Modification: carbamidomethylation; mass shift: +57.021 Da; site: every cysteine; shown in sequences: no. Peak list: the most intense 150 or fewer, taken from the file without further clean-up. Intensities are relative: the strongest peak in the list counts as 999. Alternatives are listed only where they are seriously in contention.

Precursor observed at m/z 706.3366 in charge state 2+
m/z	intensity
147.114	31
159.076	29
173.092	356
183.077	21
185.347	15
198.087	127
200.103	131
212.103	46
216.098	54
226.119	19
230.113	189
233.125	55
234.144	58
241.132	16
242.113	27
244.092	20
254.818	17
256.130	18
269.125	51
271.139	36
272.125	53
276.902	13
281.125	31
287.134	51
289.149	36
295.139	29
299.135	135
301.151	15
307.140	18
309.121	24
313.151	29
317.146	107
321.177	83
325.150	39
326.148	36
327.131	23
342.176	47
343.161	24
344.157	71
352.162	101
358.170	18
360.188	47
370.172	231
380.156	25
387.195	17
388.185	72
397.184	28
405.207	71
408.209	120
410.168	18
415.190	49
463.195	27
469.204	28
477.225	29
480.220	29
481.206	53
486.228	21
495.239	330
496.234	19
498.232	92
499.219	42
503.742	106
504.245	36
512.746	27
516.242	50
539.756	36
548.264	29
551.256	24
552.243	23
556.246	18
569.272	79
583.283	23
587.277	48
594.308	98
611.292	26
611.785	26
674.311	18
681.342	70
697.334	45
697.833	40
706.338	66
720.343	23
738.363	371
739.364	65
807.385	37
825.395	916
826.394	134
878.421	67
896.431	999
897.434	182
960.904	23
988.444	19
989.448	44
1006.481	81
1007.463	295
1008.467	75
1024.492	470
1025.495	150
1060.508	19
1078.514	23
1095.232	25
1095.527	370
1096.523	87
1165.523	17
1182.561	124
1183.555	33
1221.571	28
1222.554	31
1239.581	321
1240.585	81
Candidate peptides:
#1 TAGSAQASGSVSSSSK [very high]
Mods: none; Elemental formula: C54H94N18O26; Error: -0.0 ppm; Cleavages seen: 14 of 15; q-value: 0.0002; From protein: UPAR/Ly6 domain-containing protein (RvY_17108-1, A0A1D1W1V6); Residues: 618-633; Species: Ramazzottius varieornatus
Ion assignments:
y10: 896.431
y9: 825.395
y11: 1024.492
y8: 738.363
y12: 1095.527
b2: 173.092
y5: 495.239
y14: 1239.581
y11-NH3: 1007.463
b5-H2O: 370.172
b3: 230.113
y10+i: 897.434
y11+i: 1025.495
b4-H2O: 299.135
y9+i: 826.394
int AQ: 200.103
int AGS-H2O: 198.087
y13: 1182.561
y4: 408.209
b4: 317.146
y11-H2O^2: 503.742
y6: 594.308
b6-H2O: 498.232
y12+i: 1096.523
y3: 321.177
y11-H2O: 1006.481
y14+i: 1240.585
b7-H2O: 569.272
y11-NH3+i: 1008.467
b5: 388.185
int GSAQ: 344.157
y7: 681.342
y10-H2O: 878.421
parent^2: 706.338
y8+i: 739.364
y2: 234.144
int AGS: 216.098
int SAQ-H2O: 269.125
int SAQ: 287.134
b6: 516.242
b7: 587.277
a5: 360.188
b3-H2O: 212.103
parent-H2O^2: 697.334
b6-NH3: 499.219
parent-H2O^2+i: 697.833
y9-H2O: 807.385
y12-NH3^2: 539.756
y11-H2O^2+i: 504.245
int AQA: 271.139
a4: 289.149
y13+i: 1183.555
y14-NH3: 1222.554
y1: 147.114
int SA: 159.076
y12^2: 548.264
y5-H2O: 477.225
y14-H2O: 1221.571
y11^2: 512.746
y14-NH3^2: 611.785
y14-H2O^2: 611.292
b8: 674.311
int SAQA: 358.170
y13-NH3: 1165.523

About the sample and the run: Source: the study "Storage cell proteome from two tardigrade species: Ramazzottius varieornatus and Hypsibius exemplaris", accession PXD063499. The study's record names Ramazzottius varieornatus and Hypsibius exemplaris. Sample conditions: material: storage cells; treatment: starved 48 h. Proteins were subjected to digestion with trypsin. The fragmentation method was HCD, and the measurements were made on Orbitrap Exploris 480.